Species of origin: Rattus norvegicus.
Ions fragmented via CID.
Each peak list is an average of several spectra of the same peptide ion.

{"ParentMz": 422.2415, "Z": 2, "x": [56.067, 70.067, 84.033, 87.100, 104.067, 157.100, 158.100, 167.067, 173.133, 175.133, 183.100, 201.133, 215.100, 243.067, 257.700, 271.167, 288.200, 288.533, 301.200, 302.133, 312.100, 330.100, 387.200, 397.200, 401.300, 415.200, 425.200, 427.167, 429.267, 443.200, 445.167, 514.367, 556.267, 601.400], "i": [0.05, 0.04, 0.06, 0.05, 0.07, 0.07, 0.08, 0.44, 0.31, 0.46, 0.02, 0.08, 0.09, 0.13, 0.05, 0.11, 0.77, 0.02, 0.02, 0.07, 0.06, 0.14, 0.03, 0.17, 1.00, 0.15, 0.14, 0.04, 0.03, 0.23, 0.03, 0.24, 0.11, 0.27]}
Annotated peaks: 288.200 y2, 401.300 y3, 514.367 y4, 601.400 y5, 301.200 y5²⁺, 330.100 b3, 443.200 b4, 556.267 b5, 271.167 y2-NH3, 312.100 b3-H2O, 425.200 b4-H2O, 415.200 a4
Top candidate: Q(-17.03)MSLLLR
Chance of being right: 0.95
Intensity explained: 57% | Backbone bonds with an ion: 4 of 6 | Protein match: ATP synthase F(1) complex subunit alpha, mitochondrial (Atp5f1a, P15999) | Location: 323-329 | Stretches of unproven order: Q1-M2, L6-R7